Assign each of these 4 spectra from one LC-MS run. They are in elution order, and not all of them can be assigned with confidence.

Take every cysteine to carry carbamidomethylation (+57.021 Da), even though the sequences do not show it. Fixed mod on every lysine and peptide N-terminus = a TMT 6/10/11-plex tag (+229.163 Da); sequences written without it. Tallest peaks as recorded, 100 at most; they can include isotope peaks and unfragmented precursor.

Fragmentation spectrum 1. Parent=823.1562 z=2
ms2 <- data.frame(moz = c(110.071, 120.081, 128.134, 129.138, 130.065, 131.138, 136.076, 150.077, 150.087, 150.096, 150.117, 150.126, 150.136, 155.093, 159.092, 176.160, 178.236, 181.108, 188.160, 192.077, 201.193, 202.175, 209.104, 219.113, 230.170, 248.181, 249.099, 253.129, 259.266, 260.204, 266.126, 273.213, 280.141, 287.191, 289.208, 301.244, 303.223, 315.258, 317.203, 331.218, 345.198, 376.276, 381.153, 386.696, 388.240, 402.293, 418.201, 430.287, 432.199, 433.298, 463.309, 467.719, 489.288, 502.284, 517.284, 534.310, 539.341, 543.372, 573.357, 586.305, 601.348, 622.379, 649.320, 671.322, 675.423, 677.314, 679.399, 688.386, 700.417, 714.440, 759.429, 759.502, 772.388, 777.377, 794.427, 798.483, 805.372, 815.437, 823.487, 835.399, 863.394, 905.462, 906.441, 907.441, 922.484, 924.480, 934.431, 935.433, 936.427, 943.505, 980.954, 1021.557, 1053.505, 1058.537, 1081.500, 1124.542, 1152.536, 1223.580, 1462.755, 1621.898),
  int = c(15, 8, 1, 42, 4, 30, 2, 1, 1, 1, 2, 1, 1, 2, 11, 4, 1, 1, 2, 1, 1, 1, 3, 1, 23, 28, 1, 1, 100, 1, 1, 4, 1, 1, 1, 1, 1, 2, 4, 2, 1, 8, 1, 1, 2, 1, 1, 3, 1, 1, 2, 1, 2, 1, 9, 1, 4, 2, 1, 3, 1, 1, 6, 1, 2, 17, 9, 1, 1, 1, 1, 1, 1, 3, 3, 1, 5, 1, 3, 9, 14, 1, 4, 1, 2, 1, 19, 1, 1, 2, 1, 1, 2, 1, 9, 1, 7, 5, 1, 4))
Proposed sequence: unidentified
Precursor neutral mass: 1644.298 Da

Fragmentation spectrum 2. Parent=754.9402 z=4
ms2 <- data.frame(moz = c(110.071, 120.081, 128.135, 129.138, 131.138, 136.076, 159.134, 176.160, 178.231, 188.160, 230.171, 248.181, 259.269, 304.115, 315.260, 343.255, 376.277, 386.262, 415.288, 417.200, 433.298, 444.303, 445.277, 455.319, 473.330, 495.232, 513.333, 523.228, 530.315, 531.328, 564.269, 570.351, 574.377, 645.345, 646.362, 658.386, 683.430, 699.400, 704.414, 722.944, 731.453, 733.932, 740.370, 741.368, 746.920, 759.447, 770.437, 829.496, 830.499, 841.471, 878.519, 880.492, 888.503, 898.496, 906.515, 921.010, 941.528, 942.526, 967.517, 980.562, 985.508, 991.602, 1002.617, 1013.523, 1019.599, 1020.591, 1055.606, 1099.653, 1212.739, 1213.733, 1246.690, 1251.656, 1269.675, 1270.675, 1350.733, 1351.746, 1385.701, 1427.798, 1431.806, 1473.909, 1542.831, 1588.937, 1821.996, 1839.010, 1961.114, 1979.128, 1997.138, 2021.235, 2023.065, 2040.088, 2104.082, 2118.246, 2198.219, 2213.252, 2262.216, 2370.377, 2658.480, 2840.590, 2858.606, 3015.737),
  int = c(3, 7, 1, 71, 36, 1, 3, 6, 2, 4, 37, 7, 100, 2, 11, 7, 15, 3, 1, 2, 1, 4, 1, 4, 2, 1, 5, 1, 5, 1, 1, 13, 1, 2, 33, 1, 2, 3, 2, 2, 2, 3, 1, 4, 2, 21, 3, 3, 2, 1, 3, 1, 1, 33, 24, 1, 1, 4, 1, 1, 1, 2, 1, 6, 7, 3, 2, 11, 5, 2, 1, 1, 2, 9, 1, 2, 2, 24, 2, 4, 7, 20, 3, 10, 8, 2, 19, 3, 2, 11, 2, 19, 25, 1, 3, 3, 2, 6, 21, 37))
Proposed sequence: not identified
Precursor neutral mass: 3015.732 Da

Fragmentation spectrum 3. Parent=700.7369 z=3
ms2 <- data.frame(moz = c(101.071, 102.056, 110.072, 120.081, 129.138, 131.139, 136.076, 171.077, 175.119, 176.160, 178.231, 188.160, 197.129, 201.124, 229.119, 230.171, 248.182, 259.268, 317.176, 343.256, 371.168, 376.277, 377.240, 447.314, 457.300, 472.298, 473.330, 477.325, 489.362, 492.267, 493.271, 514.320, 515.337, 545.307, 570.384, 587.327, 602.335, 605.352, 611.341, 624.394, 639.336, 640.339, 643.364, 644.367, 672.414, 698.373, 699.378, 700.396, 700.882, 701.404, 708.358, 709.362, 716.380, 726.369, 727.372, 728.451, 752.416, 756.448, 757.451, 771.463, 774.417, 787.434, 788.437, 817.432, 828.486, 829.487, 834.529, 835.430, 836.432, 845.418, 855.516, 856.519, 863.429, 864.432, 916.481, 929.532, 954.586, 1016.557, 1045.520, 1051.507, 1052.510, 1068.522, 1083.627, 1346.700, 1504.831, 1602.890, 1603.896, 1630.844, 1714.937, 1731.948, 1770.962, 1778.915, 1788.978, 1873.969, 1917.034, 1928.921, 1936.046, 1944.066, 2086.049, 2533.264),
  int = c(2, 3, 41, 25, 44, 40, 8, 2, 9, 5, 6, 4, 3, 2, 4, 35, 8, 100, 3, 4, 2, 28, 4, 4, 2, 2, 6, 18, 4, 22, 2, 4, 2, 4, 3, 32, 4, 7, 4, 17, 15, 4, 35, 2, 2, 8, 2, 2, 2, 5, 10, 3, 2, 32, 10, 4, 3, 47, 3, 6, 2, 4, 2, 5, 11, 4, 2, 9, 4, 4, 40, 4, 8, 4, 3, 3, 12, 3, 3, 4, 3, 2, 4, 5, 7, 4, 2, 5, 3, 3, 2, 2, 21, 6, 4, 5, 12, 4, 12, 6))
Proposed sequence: none found
Precursor neutral mass: 2099.189 Da
Seems to contain ions of: QGVEIVVESTGFFTK (3+, m/z 700.40): 376.277 -> y1, 477.325 -> y2, 514.320 -> b3, 624.394 -> y3, 643.364 -> b4, 756.448 -> b5, 771.463 -> y4, 828.486 -> y5, 855.516 -> b6, 929.532 -> y6, 954.586 -> b7, 1016.557 -> y7, 1083.627 -> b8

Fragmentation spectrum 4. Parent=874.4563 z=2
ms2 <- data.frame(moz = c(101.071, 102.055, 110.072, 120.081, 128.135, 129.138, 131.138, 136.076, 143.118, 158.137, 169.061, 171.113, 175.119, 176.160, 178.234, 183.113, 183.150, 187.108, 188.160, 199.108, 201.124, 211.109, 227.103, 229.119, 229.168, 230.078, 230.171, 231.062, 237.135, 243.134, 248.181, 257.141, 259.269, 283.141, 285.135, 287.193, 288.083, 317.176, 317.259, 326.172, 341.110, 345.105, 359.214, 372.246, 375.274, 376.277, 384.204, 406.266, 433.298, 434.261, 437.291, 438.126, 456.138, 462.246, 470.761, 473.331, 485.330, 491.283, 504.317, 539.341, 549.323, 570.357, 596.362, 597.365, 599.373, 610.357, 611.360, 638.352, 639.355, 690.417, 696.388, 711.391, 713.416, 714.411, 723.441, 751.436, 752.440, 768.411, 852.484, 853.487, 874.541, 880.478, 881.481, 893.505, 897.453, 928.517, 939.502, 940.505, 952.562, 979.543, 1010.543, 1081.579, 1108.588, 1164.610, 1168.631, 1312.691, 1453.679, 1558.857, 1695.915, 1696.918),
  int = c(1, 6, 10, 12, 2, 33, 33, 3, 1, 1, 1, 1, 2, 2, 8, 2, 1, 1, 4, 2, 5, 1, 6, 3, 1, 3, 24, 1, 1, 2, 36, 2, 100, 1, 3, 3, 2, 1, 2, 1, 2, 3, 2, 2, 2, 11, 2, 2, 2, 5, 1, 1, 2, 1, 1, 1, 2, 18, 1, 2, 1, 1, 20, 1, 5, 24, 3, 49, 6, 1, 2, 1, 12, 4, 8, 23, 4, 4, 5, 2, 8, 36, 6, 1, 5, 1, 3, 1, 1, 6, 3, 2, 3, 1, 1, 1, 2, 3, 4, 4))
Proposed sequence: none found
Precursor neutral mass: 1746.898 Da

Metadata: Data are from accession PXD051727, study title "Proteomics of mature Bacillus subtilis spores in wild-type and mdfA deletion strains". This sample is of Bacillus subtilis PY79 origin. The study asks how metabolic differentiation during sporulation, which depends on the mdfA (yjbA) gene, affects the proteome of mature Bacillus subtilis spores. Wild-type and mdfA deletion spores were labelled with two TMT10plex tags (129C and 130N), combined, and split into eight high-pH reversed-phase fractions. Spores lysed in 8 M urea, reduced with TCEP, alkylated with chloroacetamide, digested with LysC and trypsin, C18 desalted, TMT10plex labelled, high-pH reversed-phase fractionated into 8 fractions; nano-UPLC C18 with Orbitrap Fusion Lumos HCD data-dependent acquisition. The proteins were cleaved with trypsin.